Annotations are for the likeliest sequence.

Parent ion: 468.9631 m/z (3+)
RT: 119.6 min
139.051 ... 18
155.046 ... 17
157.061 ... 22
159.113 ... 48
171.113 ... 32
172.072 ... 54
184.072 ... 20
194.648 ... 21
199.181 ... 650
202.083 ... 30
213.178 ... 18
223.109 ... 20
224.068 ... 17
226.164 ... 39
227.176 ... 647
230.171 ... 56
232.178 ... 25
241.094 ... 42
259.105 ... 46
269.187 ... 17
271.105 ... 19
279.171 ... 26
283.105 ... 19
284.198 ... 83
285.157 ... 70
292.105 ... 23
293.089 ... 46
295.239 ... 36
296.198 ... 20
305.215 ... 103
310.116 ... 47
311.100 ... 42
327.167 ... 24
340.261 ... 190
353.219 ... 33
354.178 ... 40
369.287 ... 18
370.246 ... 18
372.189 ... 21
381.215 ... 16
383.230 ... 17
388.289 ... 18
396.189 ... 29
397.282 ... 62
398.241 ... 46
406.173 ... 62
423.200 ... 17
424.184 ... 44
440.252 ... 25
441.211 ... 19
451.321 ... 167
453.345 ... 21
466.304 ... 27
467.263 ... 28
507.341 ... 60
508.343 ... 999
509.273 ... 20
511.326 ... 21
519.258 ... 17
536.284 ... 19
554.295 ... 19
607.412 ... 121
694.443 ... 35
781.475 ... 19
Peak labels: 451.321 = y1; 226.164 = y1 2+; 508.343 = y2; 607.412 = y3; 694.443 = y4; 781.475 = y5; 227.176 = b2; 340.261 = b3; 453.345 = b4; 199.181 = a2; 171.113 = int(IG); 172.072 = int(GN); 184.072 = int(NS-H2O); 202.083 = int(NS); 241.094 = int(GNS-H2O); 259.105 = int(GNS); 284.198 = int(IIG); 285.157 = int(IGN); 372.189 = int(IGNS); 397.282 = int(LIIG); 398.241 = int(IIGN); 305.215 = whole tag
Top candidate: ILIIGNSSVGK(tmtpro) [0.55] / LLIIGNSSVGK(tmtpro) [0.20] / LLLIGNSSVGK(tmtpro) [0.20]
I/L variants: identical fragment masses.

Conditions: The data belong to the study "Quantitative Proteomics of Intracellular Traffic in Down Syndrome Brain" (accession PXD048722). Biological source: Mus musculus. Conditions of this sample: strain: Ts65Dn x B6C3F1 offspring; material: cerebral cortex synaptic fraction; extract: Triton-insoluble synaptic fraction. Peptides were generated by digestion with trypsin. The peptides were measured on Orbitrap Fusion.